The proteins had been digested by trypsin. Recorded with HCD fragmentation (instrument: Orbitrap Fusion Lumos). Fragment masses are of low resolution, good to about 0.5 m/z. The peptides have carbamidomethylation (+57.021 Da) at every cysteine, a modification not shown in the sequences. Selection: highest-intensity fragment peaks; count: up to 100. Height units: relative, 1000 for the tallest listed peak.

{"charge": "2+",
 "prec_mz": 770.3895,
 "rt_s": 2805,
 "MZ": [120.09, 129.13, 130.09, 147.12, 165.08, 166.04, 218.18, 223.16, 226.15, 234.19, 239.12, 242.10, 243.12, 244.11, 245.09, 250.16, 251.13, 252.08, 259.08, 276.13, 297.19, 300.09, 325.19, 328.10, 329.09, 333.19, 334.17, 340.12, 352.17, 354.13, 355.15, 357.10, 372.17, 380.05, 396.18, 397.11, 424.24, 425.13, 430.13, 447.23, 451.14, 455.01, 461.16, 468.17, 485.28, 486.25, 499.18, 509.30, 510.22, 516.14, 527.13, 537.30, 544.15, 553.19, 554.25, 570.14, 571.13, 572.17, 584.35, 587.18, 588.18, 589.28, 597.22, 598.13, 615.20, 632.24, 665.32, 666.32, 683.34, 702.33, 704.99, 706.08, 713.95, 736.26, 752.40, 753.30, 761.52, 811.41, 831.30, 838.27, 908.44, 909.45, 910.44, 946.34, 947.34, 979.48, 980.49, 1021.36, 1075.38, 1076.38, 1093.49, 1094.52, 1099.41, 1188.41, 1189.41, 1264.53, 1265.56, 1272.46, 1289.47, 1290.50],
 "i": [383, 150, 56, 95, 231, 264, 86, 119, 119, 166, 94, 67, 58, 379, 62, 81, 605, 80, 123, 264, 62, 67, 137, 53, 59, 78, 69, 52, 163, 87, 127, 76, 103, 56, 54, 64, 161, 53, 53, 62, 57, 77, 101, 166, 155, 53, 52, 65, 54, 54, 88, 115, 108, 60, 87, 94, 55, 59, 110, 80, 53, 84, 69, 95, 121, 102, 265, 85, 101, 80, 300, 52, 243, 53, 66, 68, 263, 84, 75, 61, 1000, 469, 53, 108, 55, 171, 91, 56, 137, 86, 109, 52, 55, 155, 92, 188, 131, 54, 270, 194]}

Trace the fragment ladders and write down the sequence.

Precursor m/z = 770.3895, charge = 2+, neutral mass = 1538.764 Da.

y series from the C-terminal end, starting value H2O + H+ (19.018):
y1 147.12: +128.10 = K/Q
y2 218.18: +71.06 = A
y4 461.16: +242.98 = a gap that could be D + K/Q, or E + N, or G + W, or R + S
y5 589.28: +128.12 = K/Q
y6 702.33: +113.05 = L/I
y7 831.30: +128.97 = E
y8 946.34: +115.04 = D
y9 1075.38: +129.04 = E
y10 1188.41: +113.03 = L/I
y11 1289.47: +101.06 = T
Gap from the last y ion to MH+: 250.30 = a gap that could be H + L/I, or S + Y

We read the b series from the N-terminus, starting from a proton (1.007):
b2 251.13: +250.12 = a gap that could be H + L/I, or S + Y
b3 352.17: +101.04 = T
b? 838.27: +486.10 = a gap, not read here

So far the sequence reads {250.12}TLEDEL(K/Q){242.98}A(K/Q), with masses in place of the unread parts. I and L are not distinguished.

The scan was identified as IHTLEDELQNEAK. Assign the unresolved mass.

Gap 250.12 -> IH (250.143)
Gap 242.98 -> NE (243.086)
Calculated mass 1538.758 Da; observed 1538.764 Da.

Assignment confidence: 0.99
Annotation:
129.13: y1-H2O
147.12: y1
218.18: y2
223.16: a2
251.13: b2
329.09: y3-H2O
352.17: b3
447.23: b4-H2O
461.16: y4
572.17: y5-NH3
589.28: y5
702.33: y6
704.99: y12-H2O++
713.95: y12++
761.52: parent-H2O++
831.30: y7
838.27: b7
946.34: y8
947.34: y8 isotope
1075.38: y9
1076.38: y9 isotope
1188.41: y10
1189.41: y10 isotope
1272.46: y11-NH3
1289.47: y11
1290.50: y11 isotope